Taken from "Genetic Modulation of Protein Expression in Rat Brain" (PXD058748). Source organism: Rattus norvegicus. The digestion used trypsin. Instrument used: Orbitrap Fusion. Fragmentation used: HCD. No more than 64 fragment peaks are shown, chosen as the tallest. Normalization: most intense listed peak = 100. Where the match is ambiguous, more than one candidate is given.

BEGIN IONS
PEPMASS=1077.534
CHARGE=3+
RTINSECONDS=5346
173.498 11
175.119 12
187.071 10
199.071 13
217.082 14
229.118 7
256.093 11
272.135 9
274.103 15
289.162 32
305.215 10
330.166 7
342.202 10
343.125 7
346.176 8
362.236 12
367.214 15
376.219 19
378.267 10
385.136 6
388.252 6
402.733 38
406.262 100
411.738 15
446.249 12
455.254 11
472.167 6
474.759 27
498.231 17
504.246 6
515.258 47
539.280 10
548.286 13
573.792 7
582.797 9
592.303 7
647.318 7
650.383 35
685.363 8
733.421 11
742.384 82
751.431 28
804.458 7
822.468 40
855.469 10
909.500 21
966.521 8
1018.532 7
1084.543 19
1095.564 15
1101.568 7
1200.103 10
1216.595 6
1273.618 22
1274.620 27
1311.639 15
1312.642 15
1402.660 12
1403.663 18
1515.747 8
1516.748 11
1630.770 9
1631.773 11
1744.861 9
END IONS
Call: [TMTpro]-TPFTASGQSEILDLEGDM[Oxidation]YLGGLPENR
Posterior probability: 99%
Also possible: -
Chemical formula: C134[13C]7H221N33[15N]2O49S; Calculated mass: 3229.5774 Da; Bonds covered: 13 of 26; Source protein: Neurexin-3 (Nrxn3, Q07310); Residues: 567-593; Stretches of unproven order: P2-F3, Q8-M18, G22-L23, P24-E25
Labelled peaks: 406.26 [b1]; 742.38 [y7]; 515.26 [y4]; 822.47 [b5]; 650.38 [b3]; 289.16 [y2]; 751.43 [b4]; 1274.62 [y12-CH4SO isotope]; 1273.62 [y12-CH4SO]; 909.50 [b6]; 1403.66 [y13-CH4SO isotope]; 498.23 [y4-NH3]; 217.08 [SE internal]; 199.07 [SE-H2O internal]; 1402.66 [y13-CH4SO]; 175.12 [y1]; 733.42 [b4-H2O]; 1516.75 [y14-CH4SO isotope]; 1631.77 [y15-CH4SO isotope]; 187.07 [EG internal]; 378.27 [a1]; 305.22 [cleaved tag]; 855.47 [y8]; 342.20 [ILD internal]; 1630.77 [y15-CH4SO]; 272.14 [y2-NH3]; 685.36 [y6]; 966.52 [b7]; 1515.75 [y14-CH4SO]; 346.18 [PFT internal]; 330.17 [SEI internal]; 229.12 [LD internal]; 1101.57 [y10-CH4SO]; 804.46 [b5-H2O]; 1018.53 [y9]; 504.25 [PFTAS internal]; 1216.60 [y11-CH4SO]